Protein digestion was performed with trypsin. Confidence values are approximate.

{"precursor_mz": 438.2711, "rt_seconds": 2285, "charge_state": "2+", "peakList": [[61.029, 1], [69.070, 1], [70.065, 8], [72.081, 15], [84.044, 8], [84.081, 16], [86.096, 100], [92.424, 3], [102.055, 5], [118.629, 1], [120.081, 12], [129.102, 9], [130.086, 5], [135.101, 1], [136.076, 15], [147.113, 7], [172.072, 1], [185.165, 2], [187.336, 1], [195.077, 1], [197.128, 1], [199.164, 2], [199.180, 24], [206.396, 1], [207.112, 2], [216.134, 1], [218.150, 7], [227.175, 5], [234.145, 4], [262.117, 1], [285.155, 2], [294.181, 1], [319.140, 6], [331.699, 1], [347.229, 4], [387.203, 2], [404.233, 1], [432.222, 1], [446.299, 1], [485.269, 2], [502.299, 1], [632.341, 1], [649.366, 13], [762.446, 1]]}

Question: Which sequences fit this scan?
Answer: LLFNGIAK
Confidence in the match: 99%

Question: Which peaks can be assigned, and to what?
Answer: 86.096 is Imm-L/I, 199.180 is a2, 84.081 is Imm-K-NH3, 649.366 is y6, 120.081 is Imm-F, 129.102 is y1-H2O, 147.113 is y1, 218.150 is y2, 319.140 is int(FNG), 227.175 is b2, 130.086 is y1-NH3, 285.155 is int(NGI), 485.269 is y5-NH3, 762.446 is y7, 262.117 is int(FN), 632.341 is y6-NH3, 432.222 is int(LFNG), 172.072 is int(NG), 502.299 is y5